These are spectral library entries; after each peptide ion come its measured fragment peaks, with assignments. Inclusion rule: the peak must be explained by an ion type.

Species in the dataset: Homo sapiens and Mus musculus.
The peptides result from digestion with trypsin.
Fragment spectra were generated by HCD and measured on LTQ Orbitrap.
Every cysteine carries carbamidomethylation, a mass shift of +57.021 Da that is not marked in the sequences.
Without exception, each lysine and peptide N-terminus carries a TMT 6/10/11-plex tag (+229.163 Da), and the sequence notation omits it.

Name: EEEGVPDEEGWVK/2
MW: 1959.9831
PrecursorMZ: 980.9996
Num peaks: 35
159.091 12 imm. W
213.086 10 PD internal
230.170 100 tag ion
241.081 5 EE-H2O internal
244.107 4 GW internal
259.092 7 EE internal
316.113 4 EEG internal
331.217 21 a1
342.129 11 PDE internal
359.212 26 b1
376.275 69 y1
460.260 16 a2
471.171 10 PDEE internal
475.344 29 y2
488.255 29 b2
528.192 6 PDEEG internal
589.302 15 a3
617.297 38 b3
646.323 7 a4
661.422 9 y3
674.318 96 b4
714.272 6 PDEEGW internal
718.443 15 y4
745.392 52 a5
773.386 50 b5
847.484 5 y5
976.528 9 y6
985.466 17 b7
1114.508 3 b8
1115.511 4 b8 isotope
1188.607 17 y8
1243.551 4 b9
1244.551 5 b9 isotope
1300.570 5 b10
1301.576 5 b10 isotope
P(correct): 99%

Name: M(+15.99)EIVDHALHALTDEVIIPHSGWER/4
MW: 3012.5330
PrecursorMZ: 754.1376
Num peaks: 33
110.071 62 imm. H
159.091 11 imm. W
175.119 16 y1
209.103 8 HA internal
230.170 40 tag ion
235.118 30 PH internal
322.187 9 HAL internal
377.175 8 y6-H2O++
386.180 14 y6++
485.746 15 b6++
521.265 15 b7++
547.262 9 y4
577.807 9 b8++
634.293 33 y5
646.336 19 b9++
681.854 19 b10++
738.396 7 b11++
769.428 26 b5-CH4SO
771.351 14 y6
779.914 9 b12-H2O++
833.426 21 b5
846.432 12 b13++
851.380 8 y7-NH3
868.404 100 y7
906.486 7 b6-CH4SO
910.954 16 b14++
911.456 23 b14++ isotope
977.524 8 b7-CH4SO
981.489 15 y8
1041.522 8 b7
1090.608 10 b8-CH4SO
1094.572 7 y9
1154.605 10 b8
P(correct): 99%